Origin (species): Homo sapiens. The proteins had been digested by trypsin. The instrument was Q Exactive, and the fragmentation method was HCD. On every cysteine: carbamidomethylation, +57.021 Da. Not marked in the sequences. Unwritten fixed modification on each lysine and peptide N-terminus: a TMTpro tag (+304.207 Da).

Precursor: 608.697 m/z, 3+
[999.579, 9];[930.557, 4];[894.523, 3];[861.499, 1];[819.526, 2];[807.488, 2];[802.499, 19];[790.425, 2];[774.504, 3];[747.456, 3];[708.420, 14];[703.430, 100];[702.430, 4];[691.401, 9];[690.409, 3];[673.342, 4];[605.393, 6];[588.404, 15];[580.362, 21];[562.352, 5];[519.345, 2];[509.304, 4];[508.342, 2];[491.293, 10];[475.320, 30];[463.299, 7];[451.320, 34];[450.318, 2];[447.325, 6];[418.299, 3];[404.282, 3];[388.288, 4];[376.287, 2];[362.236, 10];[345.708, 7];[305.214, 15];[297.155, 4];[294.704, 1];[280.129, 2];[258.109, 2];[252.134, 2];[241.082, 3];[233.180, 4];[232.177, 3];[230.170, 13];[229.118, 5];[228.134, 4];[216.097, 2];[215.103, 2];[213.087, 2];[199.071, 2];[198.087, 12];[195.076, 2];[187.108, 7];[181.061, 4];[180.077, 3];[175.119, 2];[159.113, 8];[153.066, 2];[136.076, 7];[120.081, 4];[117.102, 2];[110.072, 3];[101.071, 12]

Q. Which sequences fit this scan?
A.
1) GILDVQSVQEK [confident]

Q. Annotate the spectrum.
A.
- 101.071: imm. Q
- 159.113: internal-SV-CO
- 187.108: internal-SV
- 198.087: internal-QS-H2O
- 215.103: internal-DV
- 216.097: internal-QS
- 228.134: internal-VQ
- 229.118: internal-LD
- 258.109: internal-QE
- 305.214: intact tag
- 345.708: y3-H2O^2
- 362.236: b1
- 447.325: a2
- 451.320: y1
- 475.320: b2
- 562.352: y2-H2O
- 580.362: y2
- 588.404: b3
- 690.409: y3-H2O
- 691.401: y3-NH3
- 703.430: b4
- 708.420: y3
- 774.504: a5
- 802.499: b5
- 807.488: y4
- 894.523: y5
- 930.557: b6
- 999.579: b7-H2O